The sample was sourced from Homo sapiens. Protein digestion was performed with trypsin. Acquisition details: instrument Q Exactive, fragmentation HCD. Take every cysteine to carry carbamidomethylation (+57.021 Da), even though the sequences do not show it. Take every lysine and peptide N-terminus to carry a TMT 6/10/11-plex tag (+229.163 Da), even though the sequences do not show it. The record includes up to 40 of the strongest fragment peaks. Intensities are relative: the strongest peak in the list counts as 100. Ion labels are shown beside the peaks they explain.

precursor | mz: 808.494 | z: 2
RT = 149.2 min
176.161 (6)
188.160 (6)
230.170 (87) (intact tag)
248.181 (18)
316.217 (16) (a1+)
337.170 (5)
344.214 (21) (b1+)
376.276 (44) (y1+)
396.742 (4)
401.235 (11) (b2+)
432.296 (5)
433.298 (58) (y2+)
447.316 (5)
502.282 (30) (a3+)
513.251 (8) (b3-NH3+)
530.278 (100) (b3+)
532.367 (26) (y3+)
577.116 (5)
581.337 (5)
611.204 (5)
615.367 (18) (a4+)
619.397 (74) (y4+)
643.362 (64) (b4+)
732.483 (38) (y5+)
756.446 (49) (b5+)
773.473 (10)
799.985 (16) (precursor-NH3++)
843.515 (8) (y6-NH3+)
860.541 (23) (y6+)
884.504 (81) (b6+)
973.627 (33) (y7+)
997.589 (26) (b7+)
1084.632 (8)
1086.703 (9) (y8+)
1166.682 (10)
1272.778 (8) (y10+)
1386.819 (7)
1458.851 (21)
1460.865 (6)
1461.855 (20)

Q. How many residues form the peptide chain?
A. The peptide is 11 residues long.

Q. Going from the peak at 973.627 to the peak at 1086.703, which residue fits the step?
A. Measured gap 113.076 versus residue mass 113.084: a match to leucine or isoleucine (L/I).

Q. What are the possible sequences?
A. NGEILQISVGK, confident

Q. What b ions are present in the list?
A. b1, b2, b3, b4, b5, b6 and b7.

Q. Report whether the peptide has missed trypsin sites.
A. Missed sites: 0.

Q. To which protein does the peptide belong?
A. Thioredoxin-related transmembrane protein 4 (TMX4, Q9H1E5), residues 80 to 90.

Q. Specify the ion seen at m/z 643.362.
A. m/z 643.362, ion b4+, the first 4 residues (NGEI), charge 1+.